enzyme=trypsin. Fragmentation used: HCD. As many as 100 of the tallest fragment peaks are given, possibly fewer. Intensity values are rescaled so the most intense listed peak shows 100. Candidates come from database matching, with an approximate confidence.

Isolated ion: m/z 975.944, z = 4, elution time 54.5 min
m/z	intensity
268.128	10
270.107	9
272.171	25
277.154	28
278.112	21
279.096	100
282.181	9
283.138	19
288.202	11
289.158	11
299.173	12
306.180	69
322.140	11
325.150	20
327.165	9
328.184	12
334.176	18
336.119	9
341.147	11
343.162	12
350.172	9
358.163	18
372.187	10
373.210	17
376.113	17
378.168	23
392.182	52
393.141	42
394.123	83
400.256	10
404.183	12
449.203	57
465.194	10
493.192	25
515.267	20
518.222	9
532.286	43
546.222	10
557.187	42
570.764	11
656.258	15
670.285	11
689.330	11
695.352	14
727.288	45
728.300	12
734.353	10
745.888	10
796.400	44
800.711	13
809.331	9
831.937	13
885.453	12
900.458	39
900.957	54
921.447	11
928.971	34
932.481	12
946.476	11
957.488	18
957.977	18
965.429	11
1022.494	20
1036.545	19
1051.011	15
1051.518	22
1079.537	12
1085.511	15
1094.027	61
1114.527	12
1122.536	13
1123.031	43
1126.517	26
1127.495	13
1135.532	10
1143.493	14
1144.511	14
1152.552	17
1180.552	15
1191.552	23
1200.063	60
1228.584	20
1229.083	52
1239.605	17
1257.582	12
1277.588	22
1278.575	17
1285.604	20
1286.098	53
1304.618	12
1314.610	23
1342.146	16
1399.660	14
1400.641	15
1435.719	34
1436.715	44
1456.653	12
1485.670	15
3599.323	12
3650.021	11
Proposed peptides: {"(+57.02)-IYDYDVYNDLGNPDSGENHARPVLGGSETYPYPR": 0.20, "IYD(+57.02)YDVYNDLGNPDSGENHARPVLGGSETYPYPR": 0.10, "IYDYD(+57.02)VYNDLGNPDSGENHARPVLGGSETYPYPR": 0.10}
Localization is not certain.
Fragment annotation, taking the likeliest candidate:
272.17  y2
532.29  y4
695.35  y5
796.40  y6
1126.52  y10
1239.61  y11
1435.72  y13
831.94  y15(2+)
900.46  y16(2+)
957.49  y17(2+)
1094.03  y20(2+)
1200.06  y22(2+)
1285.60  y24(2+)
1342.15  y25(2+)
1399.66  y26(2+)
1456.65  y27(2+)
334.18  b2
449.20  b3
727.29  b5
515.27  y4-17
1085.51  y20-17(2+)
1191.55  y22-17(2+)
306.18  a2
343.16  NDL internal
378.17  YDV internal
393.14  YND internal
394.12  DYD internal
493.19  DYDV internal
557.19  YDYD internal
900.96  y16(2+) 13C
1286.10  y24(2+) 13C
1436.72  y13 13C